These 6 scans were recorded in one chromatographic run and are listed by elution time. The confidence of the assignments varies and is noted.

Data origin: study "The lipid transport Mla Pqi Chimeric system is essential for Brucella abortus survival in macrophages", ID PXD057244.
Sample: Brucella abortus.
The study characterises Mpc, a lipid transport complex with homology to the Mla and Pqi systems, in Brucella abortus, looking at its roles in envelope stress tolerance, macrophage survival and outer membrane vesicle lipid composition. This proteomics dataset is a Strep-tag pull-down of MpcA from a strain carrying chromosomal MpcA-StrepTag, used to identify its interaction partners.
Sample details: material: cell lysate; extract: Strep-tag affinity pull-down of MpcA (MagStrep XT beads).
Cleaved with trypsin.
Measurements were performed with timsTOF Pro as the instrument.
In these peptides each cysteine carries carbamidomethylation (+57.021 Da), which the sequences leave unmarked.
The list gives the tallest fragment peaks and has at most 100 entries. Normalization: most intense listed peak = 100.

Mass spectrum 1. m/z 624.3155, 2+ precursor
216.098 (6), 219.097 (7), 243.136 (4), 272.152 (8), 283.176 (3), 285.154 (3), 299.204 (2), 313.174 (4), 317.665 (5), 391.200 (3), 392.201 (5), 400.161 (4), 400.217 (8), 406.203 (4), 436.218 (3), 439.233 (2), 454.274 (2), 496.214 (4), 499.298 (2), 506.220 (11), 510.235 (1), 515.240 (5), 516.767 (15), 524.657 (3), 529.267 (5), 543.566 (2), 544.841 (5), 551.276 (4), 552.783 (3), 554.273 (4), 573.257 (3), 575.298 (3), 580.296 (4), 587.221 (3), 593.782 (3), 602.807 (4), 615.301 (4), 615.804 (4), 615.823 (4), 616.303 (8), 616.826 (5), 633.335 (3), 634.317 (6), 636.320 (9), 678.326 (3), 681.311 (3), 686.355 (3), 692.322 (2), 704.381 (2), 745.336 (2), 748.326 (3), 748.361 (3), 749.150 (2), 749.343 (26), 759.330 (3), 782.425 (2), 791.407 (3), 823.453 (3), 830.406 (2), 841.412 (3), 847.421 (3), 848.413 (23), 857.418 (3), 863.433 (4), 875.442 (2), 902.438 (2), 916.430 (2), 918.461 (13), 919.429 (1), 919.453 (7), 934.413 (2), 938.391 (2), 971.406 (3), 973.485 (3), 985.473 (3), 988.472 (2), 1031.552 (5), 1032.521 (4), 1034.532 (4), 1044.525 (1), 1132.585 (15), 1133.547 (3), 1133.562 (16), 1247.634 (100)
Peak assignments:
m/z 749.343: y6
m/z 848.413: y7
m/z 1133.562: y10
m/z 516.767: y9++
m/z 506.220: y4
m/z 616.303: y5-H2O
m/z 400.217: b4
m/z 919.453: y8
m/z 634.317: y5
m/z 216.098: b2
m/z 317.665: y5++
m/z 1032.521: y9
m/z 615.804: parent-NH3++
m/z 615.301: parent-H2O++
m/z 391.200: y3
m/z 830.406: y7-H2O
m/z 902.438: y8-NH3
Shortlist:
* NTLAVDKN[+0.9840]ESR [very high]

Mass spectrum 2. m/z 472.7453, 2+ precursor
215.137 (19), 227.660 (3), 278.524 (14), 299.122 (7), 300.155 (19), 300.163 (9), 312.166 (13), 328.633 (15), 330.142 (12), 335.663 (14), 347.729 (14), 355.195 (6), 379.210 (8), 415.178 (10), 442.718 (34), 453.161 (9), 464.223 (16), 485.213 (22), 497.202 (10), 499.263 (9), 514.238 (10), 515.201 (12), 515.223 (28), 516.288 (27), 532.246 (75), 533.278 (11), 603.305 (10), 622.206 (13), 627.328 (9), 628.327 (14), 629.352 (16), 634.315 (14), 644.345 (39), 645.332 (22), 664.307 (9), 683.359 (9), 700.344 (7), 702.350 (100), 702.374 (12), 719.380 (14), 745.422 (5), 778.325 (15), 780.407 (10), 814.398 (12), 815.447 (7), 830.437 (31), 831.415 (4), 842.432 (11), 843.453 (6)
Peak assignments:
m/z 702.350: y7
m/z 532.246: y5
m/z 515.223: y5-NH3
m/z 645.332: y6
m/z 215.137: a2
m/z 300.155: b3
m/z 330.142: y3-NH3
Shortlist:
* ELGLQGN[+0.9840]GR [high]

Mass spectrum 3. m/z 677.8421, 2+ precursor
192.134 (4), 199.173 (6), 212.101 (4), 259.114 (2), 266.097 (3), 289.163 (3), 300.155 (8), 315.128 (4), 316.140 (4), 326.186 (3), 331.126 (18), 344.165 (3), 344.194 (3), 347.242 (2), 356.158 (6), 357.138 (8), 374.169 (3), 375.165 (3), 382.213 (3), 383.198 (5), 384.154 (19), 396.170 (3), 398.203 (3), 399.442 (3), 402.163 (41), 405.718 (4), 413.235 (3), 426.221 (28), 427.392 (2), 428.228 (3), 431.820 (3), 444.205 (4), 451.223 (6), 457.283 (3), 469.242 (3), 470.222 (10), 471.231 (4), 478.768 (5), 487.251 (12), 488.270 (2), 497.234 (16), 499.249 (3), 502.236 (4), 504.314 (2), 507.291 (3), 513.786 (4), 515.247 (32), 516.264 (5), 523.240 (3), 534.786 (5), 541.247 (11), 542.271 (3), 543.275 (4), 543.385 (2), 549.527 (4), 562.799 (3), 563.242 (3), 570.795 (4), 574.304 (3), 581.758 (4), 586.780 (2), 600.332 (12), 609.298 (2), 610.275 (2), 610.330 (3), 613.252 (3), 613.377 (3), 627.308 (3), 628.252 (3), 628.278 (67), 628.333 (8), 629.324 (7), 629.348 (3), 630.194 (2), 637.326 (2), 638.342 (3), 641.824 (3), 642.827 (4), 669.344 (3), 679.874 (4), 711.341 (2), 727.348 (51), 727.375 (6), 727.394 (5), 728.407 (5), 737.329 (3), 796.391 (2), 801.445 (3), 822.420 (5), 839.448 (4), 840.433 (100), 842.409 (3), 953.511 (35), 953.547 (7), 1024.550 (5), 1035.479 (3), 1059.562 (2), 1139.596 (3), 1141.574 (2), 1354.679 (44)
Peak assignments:
m/z 840.433: y8
m/z 628.278: y6
m/z 727.348: y7
m/z 1354.679: parent
m/z 402.163: b5
m/z 953.511: y9
m/z 515.247: b6
m/z 426.221: y4
m/z 384.154: b5-H2O
m/z 331.126: b4
m/z 497.234: b6-H2O
m/z 487.251: a6
m/z 600.332: a7
m/z 541.247: y5
m/z 628.333: b7
m/z 300.155: internal DAI
m/z 727.394: b8
m/z 1024.550: y10
m/z 822.420: y8-H2O
m/z 315.128: internal GADA
m/z 1139.596: y11
m/z 374.169: a5
m/z 289.163: y3
m/z 610.330: b7-H2O
m/z 610.275: y6-H2O
Shortlist:
* SGADAIIVSN[+0.9840]HGGR [very high]

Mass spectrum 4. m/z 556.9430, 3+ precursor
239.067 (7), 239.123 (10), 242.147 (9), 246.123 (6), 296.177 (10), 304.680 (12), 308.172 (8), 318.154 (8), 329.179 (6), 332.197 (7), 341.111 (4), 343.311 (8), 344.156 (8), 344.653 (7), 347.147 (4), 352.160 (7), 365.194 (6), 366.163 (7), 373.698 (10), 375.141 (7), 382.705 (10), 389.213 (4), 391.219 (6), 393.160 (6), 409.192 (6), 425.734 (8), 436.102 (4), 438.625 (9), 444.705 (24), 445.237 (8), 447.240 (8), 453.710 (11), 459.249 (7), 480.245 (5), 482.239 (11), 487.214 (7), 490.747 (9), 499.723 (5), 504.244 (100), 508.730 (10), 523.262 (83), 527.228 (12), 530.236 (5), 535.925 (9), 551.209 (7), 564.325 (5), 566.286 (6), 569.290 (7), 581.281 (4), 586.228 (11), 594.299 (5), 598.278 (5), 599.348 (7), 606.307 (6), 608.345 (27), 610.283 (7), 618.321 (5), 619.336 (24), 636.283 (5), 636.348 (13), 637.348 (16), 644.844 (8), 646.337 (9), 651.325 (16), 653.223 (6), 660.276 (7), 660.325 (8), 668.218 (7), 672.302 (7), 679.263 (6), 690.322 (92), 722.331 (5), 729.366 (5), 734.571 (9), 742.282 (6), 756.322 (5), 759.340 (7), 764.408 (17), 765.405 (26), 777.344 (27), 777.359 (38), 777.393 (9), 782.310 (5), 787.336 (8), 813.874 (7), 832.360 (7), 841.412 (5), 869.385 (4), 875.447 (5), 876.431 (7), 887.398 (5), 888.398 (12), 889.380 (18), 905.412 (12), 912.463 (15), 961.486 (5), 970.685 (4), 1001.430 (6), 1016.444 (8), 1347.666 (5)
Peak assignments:
m/z 504.244: y5
m/z 690.322: y6
m/z 523.262: b6
m/z 777.359: y7
m/z 764.408: b8
m/z 636.348: b7
m/z 888.398: y8-NH3
m/z 905.412: y8
m/z 373.698: b8-H2O++
m/z 382.705: b8++
m/z 508.730: y9-NH3++
m/z 308.172: b3
m/z 1016.444: y9-NH3
m/z 344.156: internal QQS
m/z 487.214: y5-NH3
m/z 332.197: y3
m/z 759.340: y7-H2O
m/z 365.194: b4
m/z 961.486: b10-H2O
m/z 875.447: b9-NH3
m/z 887.398: y8-H2O
m/z 530.236: internal QQSW
m/z 389.213: y4
Shortlist:
* IGHGGTLQQSWN[+0.9840]GNAK [high]

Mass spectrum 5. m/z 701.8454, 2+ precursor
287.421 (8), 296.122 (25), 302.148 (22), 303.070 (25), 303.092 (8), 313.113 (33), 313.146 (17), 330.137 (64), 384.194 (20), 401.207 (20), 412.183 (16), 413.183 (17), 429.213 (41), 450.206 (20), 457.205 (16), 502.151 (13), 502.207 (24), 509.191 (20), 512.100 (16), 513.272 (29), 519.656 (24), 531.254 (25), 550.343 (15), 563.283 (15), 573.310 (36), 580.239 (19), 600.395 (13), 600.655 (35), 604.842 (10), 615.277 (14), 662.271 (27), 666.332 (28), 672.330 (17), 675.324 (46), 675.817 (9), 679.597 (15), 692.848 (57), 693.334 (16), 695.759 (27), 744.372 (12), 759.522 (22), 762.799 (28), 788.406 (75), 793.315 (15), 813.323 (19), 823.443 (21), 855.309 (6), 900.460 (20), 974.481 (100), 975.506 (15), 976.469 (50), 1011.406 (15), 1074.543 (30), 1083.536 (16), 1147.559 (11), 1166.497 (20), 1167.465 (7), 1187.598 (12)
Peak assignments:
m/z 974.481: y9
m/z 788.406: y7
m/z 330.137: b4
m/z 692.848: parent-H2O++
m/z 675.324: y6
m/z 429.213: b5
m/z 313.113: b4-NH3
m/z 302.148: a4
m/z 693.334: parent-NH3++
m/z 412.183: b5-NH3
m/z 615.277: b7
m/z 1187.598: y11
Shortlist:
* SAGNVN[+0.9840]AINEVDAK [moderate]

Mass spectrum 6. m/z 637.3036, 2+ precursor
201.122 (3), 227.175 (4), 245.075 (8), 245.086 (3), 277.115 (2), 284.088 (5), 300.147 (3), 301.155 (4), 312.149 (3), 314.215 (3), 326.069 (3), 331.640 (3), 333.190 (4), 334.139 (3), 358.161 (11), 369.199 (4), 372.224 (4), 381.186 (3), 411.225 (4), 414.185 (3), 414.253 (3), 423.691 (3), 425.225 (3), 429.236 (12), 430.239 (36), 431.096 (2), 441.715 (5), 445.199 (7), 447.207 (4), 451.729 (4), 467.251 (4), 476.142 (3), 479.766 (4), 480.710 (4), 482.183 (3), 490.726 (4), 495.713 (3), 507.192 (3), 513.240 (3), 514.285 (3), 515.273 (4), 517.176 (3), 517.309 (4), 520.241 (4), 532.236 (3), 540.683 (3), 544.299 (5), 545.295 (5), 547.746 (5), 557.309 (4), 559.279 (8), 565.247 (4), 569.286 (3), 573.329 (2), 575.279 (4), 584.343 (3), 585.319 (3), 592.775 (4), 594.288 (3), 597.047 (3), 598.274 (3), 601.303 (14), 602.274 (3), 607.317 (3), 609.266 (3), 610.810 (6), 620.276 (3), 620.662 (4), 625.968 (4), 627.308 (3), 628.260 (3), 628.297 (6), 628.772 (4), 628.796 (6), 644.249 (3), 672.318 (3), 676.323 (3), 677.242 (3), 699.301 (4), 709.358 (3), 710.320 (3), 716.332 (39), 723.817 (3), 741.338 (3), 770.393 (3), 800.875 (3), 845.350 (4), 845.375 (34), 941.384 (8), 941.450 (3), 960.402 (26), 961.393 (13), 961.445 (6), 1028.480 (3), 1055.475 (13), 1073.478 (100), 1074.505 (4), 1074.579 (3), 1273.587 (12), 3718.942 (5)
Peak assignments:
m/z 1073.478: y10
m/z 716.332: y7
m/z 430.239: y4
m/z 845.375: y8
m/z 960.402: y9
m/z 601.303: y6
m/z 1055.475: y10-H2O
m/z 429.236: b4
m/z 358.161: internal LDE
m/z 245.075: internal DE
m/z 628.297: parent-H2O++
m/z 628.796: parent-NH3++
m/z 699.301: y7-NH3
m/z 227.175: internal IL
m/z 333.190: y3
m/z 480.710: y9++
m/z 411.225: b4-H2O
m/z 301.155: y6++
m/z 414.185: y8-H2O++
m/z 201.122: b2
Shortlist:
* SILDEN[+0.9840]GNPGTR [high]